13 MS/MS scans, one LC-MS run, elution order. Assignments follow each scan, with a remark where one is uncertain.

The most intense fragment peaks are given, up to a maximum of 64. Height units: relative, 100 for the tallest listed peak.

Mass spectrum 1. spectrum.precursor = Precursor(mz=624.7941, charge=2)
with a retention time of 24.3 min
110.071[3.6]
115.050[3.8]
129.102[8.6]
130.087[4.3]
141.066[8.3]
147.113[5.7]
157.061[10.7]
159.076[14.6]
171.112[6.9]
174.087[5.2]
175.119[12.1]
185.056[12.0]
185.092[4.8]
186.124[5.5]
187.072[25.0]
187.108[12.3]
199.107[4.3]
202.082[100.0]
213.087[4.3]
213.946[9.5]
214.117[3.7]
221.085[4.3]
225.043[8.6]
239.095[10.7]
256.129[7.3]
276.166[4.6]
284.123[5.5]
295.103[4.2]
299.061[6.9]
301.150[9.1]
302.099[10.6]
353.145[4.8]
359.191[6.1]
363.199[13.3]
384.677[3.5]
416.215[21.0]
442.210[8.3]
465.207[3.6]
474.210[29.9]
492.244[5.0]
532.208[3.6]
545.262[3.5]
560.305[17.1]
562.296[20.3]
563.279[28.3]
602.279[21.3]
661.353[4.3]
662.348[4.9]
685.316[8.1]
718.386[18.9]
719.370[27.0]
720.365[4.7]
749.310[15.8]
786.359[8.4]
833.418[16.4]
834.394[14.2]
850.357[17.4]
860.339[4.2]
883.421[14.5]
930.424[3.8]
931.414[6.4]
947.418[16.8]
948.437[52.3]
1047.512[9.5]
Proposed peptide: SNVNDGVAQ(deam)STR (almost certain, 98%)
PTMs: deamidation on Q9
Chemical formula: C48H81N17O22
Matched intensity: 43%
Fragment matches:
171.112  int VA
174.087  a2
175.119  y1
185.056  b2-NH3
186.124  int NV-CO
202.082  b2
214.117  int NV
276.166  y2
284.123  b3-NH3
301.150  b3
363.199  y3
492.244  y4
545.262  y5-H2O
563.279  y5
662.348  y6
719.370  y7
834.394  y8
930.424  y9-H2O
931.414  y9-NH3
948.437  y9
1047.512  y10

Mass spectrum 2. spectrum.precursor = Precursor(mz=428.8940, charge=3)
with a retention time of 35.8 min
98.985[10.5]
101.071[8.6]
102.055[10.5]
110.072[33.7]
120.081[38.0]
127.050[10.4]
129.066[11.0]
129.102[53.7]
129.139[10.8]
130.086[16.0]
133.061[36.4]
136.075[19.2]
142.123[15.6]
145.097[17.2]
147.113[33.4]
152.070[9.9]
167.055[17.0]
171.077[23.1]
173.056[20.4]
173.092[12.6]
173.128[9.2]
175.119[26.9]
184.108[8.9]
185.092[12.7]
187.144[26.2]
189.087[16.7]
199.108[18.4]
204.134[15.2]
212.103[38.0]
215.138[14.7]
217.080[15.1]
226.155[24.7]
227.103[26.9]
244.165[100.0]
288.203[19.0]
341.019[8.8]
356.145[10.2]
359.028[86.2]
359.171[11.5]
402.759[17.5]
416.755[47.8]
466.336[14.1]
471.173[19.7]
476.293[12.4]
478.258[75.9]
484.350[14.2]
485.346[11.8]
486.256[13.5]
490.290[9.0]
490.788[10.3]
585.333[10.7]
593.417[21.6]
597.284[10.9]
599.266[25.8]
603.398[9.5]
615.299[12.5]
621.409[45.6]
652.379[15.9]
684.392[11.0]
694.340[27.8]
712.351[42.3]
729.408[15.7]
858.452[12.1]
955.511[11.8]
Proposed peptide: ITDPEEDKIPK (almost certain, 99%)
PTMs: none
Chemical formula: C56H93N13O21
Matched intensity: 37%
Termini: one end was not made by the enzyme
Fragment matches:
102.055  imm(E)
129.102  y1-H2O
130.086  y1-NH3
147.113  y1
187.144  a2
215.138  b2
226.155  y2-H2O
244.165  y2
356.145  int PEE
471.173  int DPEE
478.258  y8(2+)
485.346  y4
486.256  int EDKI
599.266  int PEEDK
712.351  int PEEDKI
729.408  y6
858.452  y7
955.511  y8

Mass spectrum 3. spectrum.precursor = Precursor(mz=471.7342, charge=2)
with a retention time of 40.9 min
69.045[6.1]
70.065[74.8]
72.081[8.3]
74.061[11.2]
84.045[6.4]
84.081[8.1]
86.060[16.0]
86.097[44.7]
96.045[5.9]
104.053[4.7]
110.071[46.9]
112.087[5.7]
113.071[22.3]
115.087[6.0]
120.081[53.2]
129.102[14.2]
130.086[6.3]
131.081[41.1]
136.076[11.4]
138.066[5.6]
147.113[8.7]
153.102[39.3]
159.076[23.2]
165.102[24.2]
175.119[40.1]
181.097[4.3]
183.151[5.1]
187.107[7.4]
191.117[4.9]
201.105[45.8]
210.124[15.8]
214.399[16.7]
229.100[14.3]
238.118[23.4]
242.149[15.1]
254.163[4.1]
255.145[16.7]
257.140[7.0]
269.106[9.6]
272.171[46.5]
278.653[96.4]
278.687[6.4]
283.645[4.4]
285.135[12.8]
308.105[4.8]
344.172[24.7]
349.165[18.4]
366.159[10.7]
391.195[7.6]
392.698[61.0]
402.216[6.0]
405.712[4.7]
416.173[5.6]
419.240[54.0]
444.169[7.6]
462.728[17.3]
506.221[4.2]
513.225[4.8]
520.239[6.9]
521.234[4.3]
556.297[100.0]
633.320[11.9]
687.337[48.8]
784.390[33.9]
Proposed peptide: GTPMHFPR (almost certain, 99%)
PTMs: none
Chemical formula: C42H63N13O10S
Matched intensity: 71%
Termini: one end was not made by the enzyme
Fragment matches:
70.065  imm(P)
74.061  imm(T)
104.053  imm(M)
110.071  imm(H)
112.087  imm(R-NH3)
120.081  imm(F)
131.081  a2
159.076  b2
175.119  y1
201.105  int PM-CO
229.100  int PM
238.118  b3-H2O
254.163  y2-H2O
255.145  y2-NH3
257.140  int HF-CO
269.106  int MH
272.171  y2
278.653  y4(2+)
285.135  int HF
344.172  y5(2+)
366.159  int PMH
392.698  y6(2+)
402.216  y3-NH3
416.173  int MHF
419.240  y3
462.728  precursor-H2O(2+)
506.221  b5-H2O
513.225  int PMHF
556.297  y4
687.337  y5
784.390  y6

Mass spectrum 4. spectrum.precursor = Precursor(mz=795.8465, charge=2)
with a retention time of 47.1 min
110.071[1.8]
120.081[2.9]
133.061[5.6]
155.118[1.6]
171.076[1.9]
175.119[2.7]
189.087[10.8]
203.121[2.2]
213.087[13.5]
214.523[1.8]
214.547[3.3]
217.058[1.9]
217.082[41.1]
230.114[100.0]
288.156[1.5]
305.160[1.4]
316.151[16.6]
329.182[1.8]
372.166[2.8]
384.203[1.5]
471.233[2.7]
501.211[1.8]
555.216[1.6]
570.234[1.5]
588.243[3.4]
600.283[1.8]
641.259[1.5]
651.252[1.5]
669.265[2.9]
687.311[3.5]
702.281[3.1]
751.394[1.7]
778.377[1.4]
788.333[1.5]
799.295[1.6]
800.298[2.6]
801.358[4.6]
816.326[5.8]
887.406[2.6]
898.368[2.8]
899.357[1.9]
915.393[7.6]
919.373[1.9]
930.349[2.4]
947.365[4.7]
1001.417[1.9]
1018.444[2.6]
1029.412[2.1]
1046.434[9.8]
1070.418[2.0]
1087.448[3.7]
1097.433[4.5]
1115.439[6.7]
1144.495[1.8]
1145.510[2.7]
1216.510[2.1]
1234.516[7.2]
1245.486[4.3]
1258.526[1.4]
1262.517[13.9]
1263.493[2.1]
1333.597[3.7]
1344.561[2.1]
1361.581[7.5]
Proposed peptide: SEVMNNSESHFVPN (almost certain, 99%)
PTMs: none
Chemical formula: C66H99N19O25S
Matched intensity: 70%
Termini: one end was not made by the enzyme
Fragment matches:
110.071  imm(H)
120.081  imm(F)
133.061  y1
189.087  a2
213.087  y2-NH3
217.082  b2
230.114  y2
288.156  a3
316.151  b3
329.182  y3
372.166  int SHF
384.203  int HFV
471.233  int SHFV
501.211  int ESHF
1087.448  a10
1097.433  b10-H2O
1115.439  b10
1144.495  y10
1234.516  a11
1245.486  b11-NH3
1258.526  y11-NH3
1262.517  b11
1344.561  b12-NH3
1361.581  b12

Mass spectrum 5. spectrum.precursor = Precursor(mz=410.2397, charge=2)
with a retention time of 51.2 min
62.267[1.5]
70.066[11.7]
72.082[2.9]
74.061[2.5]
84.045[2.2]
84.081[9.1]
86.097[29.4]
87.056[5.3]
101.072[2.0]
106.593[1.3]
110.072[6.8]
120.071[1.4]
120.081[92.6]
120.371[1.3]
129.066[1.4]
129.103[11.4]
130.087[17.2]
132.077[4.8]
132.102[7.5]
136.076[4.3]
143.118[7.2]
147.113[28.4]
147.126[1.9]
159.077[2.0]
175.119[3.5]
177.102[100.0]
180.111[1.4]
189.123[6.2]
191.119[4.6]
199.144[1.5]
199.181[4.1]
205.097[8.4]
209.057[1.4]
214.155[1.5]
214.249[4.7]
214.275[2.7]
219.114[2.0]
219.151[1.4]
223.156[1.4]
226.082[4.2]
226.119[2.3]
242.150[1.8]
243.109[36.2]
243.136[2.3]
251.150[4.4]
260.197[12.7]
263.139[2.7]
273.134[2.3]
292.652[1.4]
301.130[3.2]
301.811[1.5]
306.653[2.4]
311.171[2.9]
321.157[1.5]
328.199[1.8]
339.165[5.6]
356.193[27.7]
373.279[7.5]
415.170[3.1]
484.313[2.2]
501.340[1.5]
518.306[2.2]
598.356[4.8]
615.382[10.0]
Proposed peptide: GFNQLIK (almost certain, 98%)
PTMs: none
Chemical formula: C38H62N10O10
Matched intensity: 76%
Termini: one end was not made by the enzyme
Fragment matches:
84.045  imm(Q-NH3)
84.081  imm(K-NH3)
86.097  imm(L/I)
87.056  imm(N)
101.072  imm(Q)
120.081  imm(F)
129.103  y1-H2O
130.087  y1-NH3
147.113  y1
177.102  a2
205.097  b2
214.155  int QL-CO
242.150  int QL
243.109  int NQ
260.197  y2
301.130  b3-H2O
356.193  int NQL
373.279  y3
484.313  y4-NH3
501.340  y4
598.356  y5-NH3
615.382  y5

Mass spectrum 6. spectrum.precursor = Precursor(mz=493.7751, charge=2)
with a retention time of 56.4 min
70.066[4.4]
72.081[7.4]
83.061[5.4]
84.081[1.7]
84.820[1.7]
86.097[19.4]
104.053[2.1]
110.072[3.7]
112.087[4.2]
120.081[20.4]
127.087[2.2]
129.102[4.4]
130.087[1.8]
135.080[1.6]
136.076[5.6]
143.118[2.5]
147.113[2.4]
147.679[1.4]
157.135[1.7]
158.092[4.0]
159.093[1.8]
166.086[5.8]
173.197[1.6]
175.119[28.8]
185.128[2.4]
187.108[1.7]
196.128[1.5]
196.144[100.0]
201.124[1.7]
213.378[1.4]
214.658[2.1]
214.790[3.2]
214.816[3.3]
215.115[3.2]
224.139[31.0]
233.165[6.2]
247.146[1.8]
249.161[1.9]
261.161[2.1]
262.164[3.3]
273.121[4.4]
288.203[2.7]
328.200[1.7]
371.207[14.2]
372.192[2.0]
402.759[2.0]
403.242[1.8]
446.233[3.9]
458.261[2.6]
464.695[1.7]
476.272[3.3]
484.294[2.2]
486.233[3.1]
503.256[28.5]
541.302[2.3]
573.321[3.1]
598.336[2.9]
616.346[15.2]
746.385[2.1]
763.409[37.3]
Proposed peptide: unassigned

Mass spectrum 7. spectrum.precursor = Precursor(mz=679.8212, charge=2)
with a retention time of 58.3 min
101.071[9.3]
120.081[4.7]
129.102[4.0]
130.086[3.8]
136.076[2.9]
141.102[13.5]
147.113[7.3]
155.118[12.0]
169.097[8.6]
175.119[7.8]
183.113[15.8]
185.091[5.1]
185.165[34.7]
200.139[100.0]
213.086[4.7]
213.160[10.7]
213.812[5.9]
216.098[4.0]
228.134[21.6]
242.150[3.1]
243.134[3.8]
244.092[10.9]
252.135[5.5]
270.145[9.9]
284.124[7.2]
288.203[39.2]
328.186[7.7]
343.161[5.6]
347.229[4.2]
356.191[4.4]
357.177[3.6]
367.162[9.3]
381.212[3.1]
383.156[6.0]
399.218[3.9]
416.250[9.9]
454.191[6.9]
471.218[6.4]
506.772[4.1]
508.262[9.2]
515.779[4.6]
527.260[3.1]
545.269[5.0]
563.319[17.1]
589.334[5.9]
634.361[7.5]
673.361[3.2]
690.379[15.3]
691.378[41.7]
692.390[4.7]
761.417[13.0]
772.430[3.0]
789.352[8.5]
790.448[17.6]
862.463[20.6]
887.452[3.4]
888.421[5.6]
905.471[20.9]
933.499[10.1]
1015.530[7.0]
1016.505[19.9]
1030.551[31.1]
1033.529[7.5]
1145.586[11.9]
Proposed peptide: NIQDVGAFS(ph)TVK (highly likely, 95%)
PTMs: phosphorylation on S9
Chemical formula: C56H92N15O22P
Matched intensity: 46%
Fragment matches:
101.071  imm(Q)
120.081  imm(F)
129.102  y1-H2O
130.086  y1-NH3
147.113  y1
200.139  a2
216.098  int QD-CO
228.134  b2
242.150  int IQ
244.092  int QD
343.161  int QDV
347.229  y3
356.191  b3
357.177  int IQD
416.250  y4-H3PO4
454.191  b4-NH3
471.218  b4
563.319  y5-H3PO4
634.361  y6-H3PO4
691.378  y7-H3PO4
789.352  y7
790.448  y8-H3PO4
888.421  y8
905.471  y9-H3PO4
1033.529  y10-H3PO4

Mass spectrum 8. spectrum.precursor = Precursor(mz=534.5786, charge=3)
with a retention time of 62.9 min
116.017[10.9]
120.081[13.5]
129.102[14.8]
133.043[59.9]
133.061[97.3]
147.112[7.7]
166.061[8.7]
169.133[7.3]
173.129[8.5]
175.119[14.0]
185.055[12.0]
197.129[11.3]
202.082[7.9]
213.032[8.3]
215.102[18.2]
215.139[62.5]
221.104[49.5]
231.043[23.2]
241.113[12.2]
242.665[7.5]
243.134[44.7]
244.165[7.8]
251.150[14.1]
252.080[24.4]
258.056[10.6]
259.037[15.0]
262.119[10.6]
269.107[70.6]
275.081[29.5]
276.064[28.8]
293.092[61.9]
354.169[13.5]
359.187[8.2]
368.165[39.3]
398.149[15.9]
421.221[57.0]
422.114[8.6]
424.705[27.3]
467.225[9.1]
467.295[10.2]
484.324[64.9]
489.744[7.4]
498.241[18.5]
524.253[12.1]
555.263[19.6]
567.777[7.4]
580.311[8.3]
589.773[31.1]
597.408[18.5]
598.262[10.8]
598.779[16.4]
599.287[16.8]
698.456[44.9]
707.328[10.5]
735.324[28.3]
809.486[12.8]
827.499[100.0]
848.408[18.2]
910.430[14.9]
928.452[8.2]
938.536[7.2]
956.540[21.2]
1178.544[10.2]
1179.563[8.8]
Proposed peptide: MHESLHLFNSIC(cam)N (almost certain, 99%)
PTMs: carbamidomethylation on C12
Chemical formula: C68H104N20O21S2
Matched intensity: 43%
Termini: one end was not made by the enzyme
Fragment matches:
120.081  imm(F)
133.043  imm(C(cam))
133.061  y1
241.113  a2
269.107  b2
275.081  y2-H2O
276.064  y2-NH3
293.092  y2
368.165  b6(2+)
398.149  b3
424.705  b7(2+)
467.225  int HESL
498.241  b8(2+)
555.263  b9(2+)
589.773  b10-H2O(2+)
598.262  b5
598.779  b10(2+)
707.328  a6
735.324  b6
848.408  b7
1178.544  b10-H2O

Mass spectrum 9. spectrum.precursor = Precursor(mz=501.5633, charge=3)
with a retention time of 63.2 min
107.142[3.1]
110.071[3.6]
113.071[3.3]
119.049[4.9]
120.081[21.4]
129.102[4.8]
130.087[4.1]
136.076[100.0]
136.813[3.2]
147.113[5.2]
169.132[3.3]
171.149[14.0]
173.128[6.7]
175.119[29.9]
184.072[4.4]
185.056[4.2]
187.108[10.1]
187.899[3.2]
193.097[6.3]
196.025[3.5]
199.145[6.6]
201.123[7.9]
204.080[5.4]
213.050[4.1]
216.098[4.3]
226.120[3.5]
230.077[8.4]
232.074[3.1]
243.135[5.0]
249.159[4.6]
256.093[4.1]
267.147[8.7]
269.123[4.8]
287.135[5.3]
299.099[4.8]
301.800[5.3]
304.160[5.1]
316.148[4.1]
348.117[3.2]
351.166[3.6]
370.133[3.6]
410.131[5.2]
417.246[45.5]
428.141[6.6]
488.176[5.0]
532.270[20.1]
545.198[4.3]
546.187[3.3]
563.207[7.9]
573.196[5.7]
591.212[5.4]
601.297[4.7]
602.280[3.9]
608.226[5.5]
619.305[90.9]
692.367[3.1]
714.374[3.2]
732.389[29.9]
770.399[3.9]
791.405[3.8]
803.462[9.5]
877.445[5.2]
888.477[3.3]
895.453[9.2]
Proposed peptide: NDSAGYYLSDLER (almost certain, 99%)
PTMs: none
Chemical formula: C64H95N17O25
Matched intensity: 67%
Termini: one end was not made by the enzyme
Fragment matches:
136.076  imm(Y)
173.128  int LS-CO
175.119  y1
201.123  int LS
213.050  b2-NH3
216.098  int SAG
230.077  b2
243.135  int LE
287.135  y2-NH3
299.099  b3-H2O
304.160  y2
316.148  int LSD
370.133  b4-H2O
417.246  y3
428.141  b5-NH3
532.270  y4
591.212  b6-NH3
601.297  y5-H2O
602.280  y5-NH3
608.226  b6
619.305  y5
714.374  y6-H2O
732.389  y6
877.445  y7-H2O
895.453  y7

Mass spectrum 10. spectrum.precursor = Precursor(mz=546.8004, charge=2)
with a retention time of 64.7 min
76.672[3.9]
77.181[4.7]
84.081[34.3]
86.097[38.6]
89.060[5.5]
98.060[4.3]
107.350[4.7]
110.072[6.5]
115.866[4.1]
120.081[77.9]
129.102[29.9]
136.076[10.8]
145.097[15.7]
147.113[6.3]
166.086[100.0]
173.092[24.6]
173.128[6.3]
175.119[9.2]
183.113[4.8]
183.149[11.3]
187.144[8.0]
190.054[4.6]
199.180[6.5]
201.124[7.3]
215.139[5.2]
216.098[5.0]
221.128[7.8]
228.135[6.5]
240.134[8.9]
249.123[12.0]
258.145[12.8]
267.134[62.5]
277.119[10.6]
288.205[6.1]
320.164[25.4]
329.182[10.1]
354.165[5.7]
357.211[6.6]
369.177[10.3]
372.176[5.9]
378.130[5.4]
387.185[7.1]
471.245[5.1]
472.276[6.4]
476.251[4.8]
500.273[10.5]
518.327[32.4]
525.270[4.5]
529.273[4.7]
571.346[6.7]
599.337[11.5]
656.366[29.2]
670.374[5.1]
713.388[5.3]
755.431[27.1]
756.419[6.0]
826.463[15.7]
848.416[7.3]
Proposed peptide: KEEIVGVATF (almost certain, 99%)
PTMs: none
Chemical formula: C50H81N11O16
Matched intensity: 70%
Termini: one end was not made by the enzyme
Fragment matches:
84.081  imm(K-NH3)
86.097  imm(L/I)
120.081  imm(F)
145.097  int AT-CO
166.086  y1
173.092  int AT
228.135  int GVA
240.134  b2-H2O
249.123  y2-H2O
258.145  b2
267.134  y2
320.164  y3-H2O
329.182  int GVAT
354.165  int EEI-H2O
369.177  b3-H2O
372.176  int EEI
387.185  b3
471.245  int EEIV
472.276  a4
476.251  y5-H2O
500.273  b4
571.346  a5
599.337  b5
656.366  b6
755.431  b7
826.463  b8

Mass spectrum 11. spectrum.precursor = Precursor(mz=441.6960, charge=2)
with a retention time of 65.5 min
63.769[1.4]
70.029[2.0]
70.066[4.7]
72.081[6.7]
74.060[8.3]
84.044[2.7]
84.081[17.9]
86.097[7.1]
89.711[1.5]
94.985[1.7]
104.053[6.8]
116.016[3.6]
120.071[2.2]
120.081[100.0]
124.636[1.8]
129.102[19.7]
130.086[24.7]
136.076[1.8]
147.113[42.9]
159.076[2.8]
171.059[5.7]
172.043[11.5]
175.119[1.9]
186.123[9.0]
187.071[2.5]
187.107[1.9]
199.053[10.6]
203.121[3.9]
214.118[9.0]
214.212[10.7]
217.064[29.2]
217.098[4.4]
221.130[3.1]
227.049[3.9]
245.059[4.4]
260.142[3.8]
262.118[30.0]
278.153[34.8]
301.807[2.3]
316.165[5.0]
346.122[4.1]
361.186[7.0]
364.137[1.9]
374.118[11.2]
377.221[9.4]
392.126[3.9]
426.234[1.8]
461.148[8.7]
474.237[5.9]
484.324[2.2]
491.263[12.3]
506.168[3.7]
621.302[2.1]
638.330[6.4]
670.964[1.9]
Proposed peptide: C(pyrocam)TFNVMK (more likely than not, 75%); alternatively anything else (less likely, 25%)
Fragment matches:
72.081  imm(V)
74.060  imm(T)
84.081  imm(K-NH3)
104.053  imm(M)
116.016  a1
120.081  imm(F)
129.102  y1-H2O
130.086  y1-NH3
147.113  y1
186.123  int NV-CO
214.118  int NV
217.064  a2
227.049  b2-H2O
245.059  b2
260.142  y2-H2O
262.118  int FN
278.153  y2
361.186  y6-H2O(2+)
374.118  b3-H2O
377.221  y3
392.126  b3
474.237  y4-NH3
491.263  y4
506.168  b4
621.302  y5-NH3
638.330  y5

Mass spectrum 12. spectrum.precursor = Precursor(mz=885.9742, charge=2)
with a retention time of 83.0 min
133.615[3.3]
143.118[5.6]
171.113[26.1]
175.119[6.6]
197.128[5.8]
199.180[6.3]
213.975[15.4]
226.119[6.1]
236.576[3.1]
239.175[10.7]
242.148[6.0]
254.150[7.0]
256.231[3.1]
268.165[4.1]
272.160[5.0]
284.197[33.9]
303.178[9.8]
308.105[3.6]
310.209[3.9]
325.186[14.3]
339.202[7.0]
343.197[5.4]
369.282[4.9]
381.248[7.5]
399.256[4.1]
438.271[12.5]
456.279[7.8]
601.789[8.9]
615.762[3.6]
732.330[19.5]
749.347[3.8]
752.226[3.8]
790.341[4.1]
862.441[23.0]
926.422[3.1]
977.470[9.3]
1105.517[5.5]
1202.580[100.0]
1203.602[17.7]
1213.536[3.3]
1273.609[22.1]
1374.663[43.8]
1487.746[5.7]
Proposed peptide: VALITAPQDLW(diox)VEAGR (highly likely, 85%); alternatively anything else (less likely, 15%)
PTMs: dioxidation on W11
Chemical formula: C79H127N21O25
Matched intensity: 64%
Fragment matches:
143.118  a2
171.113  b2
175.119  y1
226.119  int PQ
284.197  b3
303.178  y3
601.789  y10(2+)
732.330  y6-NH3
862.441  y7
977.470  y8
1105.517  y9
1202.580  y10
1273.609  y11
1374.663  y12
1487.746  y13

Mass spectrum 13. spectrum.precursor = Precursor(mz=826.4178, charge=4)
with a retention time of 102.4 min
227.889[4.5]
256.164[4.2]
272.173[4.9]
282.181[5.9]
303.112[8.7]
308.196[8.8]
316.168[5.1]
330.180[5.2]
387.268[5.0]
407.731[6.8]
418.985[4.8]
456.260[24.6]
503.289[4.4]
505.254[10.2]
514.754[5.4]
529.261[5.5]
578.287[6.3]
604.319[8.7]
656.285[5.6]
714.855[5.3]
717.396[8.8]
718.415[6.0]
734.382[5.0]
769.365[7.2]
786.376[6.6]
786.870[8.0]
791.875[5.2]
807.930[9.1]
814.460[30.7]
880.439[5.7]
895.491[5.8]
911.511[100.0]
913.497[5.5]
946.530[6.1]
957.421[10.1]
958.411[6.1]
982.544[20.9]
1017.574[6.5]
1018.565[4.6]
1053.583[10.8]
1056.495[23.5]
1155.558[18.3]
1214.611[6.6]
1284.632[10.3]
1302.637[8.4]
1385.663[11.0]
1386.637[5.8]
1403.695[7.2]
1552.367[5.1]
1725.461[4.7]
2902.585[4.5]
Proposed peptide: FGENHAIMGVVFTWIMALAC(cam)AAPPLVGWSR selected as M+1 (almost certain, 99%)
PTMs: carbamidomethylation on C20
Chemical formula: C153H229N39O37S3
Matched intensity: 73%
Fragment matches:
256.164  int GVV
303.112  int AC(cam)A
308.196  int PPL
316.168  int AIM
407.731  y7(2+)
456.260  y8(2+)
505.254  y4
578.287  b11(2+)
604.319  y5
656.285  b6
717.396  y6
769.365  b7
786.376  b14-H2O(2+)
786.870  b14-NH3(2+)
814.460  y7
911.511  y8
957.421  b9
982.544  y9
1053.583  y10
1056.495  b10
1155.558  b11
1284.632  y12
1302.637  b12
1385.663  b13-H2O
1386.637  b13-NH3
1403.695  b13

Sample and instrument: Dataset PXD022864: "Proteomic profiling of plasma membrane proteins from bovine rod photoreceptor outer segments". The study covers Bos taurus and Mus musculus. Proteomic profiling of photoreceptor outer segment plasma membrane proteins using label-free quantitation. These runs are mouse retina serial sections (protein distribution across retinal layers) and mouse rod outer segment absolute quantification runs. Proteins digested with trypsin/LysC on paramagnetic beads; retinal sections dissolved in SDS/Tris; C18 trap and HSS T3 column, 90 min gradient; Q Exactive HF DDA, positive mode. Experimental condition: material: retina serial section; section number: 2. For digestion, trypsin was used. Mass spectrometer: Q Exactive HF. Fragmentation method: HCD.